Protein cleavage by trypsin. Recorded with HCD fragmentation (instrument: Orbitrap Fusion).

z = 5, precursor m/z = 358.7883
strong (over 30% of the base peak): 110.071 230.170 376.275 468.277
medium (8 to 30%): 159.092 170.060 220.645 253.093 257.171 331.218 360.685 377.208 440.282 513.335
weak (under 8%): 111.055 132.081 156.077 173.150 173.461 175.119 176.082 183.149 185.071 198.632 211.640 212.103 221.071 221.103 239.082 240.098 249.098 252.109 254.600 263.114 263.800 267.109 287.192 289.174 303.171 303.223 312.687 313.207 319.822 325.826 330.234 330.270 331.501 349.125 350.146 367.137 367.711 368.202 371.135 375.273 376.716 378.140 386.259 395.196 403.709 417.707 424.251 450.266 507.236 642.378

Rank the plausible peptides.
(+229.16)-THHDNWQEHK(+229.16) (confidence 99%)

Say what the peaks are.
110.071 -> immonium H; 376.275 -> y1; 468.277 -> b2; 230.170 -> intact tag; 159.092 -> immonium W; 257.171 -> y2²⁺; 331.218 -> b1; 377.208 -> y4-NH3²⁺; 360.685 -> b4²⁺; 440.282 -> a2; 513.335 -> y2; 253.093 -> internal HD; 312.687 -> y3-H2O²⁺; 303.223 -> a1; 376.716 -> y4-H2O²⁺; 450.266 -> b2-H2O; 249.098 -> internal EH-H2O; 417.707 -> b5²⁺; 303.171 -> b3²⁺; 642.378 -> y3; 367.137 -> internal HDN; 267.109 -> internal EH

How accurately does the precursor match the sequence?
The error is -0.6 ppm relative to the theoretical m/z of 358.7885.